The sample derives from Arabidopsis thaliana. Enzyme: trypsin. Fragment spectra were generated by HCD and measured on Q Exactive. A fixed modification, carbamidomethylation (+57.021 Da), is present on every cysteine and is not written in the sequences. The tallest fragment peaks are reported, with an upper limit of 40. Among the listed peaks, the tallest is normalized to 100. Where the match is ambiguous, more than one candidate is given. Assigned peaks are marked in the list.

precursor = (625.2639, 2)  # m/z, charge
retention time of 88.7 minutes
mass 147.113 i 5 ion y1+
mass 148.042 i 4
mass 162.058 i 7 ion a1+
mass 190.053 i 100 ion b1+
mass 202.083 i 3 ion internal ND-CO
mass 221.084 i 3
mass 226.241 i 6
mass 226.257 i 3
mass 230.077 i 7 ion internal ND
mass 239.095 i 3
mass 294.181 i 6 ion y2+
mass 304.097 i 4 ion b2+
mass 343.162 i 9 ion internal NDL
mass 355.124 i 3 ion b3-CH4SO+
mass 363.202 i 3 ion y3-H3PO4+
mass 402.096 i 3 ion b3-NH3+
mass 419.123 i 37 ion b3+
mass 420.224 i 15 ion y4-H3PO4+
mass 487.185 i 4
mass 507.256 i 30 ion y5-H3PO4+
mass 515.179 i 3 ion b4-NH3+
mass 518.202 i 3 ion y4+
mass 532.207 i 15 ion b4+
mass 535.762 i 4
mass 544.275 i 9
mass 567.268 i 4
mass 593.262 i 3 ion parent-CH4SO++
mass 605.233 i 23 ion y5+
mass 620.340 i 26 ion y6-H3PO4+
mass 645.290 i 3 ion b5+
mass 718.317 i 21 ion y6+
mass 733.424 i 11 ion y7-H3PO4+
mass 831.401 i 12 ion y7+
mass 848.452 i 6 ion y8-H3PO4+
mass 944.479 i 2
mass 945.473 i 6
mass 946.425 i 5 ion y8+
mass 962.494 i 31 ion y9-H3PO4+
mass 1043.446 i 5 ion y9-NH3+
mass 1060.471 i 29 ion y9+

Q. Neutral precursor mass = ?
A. Multiplying (m/z − 1.00728) by 2 gives a neutral mass of 1248.513 Da.

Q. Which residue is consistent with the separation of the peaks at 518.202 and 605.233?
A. The step is 87.031; serine (S) has residue mass 87.032 and matches it.

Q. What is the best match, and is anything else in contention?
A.
1. [Acetyl]-M[Oxidation]NDLLSGS[Phospho]FK (prob. 99%)

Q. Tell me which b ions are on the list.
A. b1, b2, b3, b4 and b5.